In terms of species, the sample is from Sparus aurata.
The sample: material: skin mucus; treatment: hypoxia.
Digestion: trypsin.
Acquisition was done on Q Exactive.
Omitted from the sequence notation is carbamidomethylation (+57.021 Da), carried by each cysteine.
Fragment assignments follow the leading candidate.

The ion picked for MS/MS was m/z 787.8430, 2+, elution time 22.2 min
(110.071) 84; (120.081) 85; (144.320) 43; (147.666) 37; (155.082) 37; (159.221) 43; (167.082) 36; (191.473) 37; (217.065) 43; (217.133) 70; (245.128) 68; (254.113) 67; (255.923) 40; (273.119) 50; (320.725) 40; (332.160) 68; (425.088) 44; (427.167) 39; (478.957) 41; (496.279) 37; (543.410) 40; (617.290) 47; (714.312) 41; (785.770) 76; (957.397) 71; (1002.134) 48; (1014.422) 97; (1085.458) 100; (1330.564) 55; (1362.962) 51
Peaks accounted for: {"110.071": "imm(H)", "120.081": "imm(F)", "155.082": "internal GP", "217.133": "a2", "245.128": "b2", "273.119": "y4-H2O", "332.160": "b3", "714.312": "y18 2+", "957.397": "y12", "1014.422": "y13", "1085.458": "y14", "1330.564": "y17"}
Candidates, best first:
#1 FPSSAAGGSGPSHGSGGTG, probability 0.90
Modified residues: none | Formula: C64H95N21O26 | Theoretical neutral mass: 1573.6757 Da | Precursor error: -2.7 ppm | Share of listed intensity explained: 51% | Backbone bonds with an ion: 6 of 18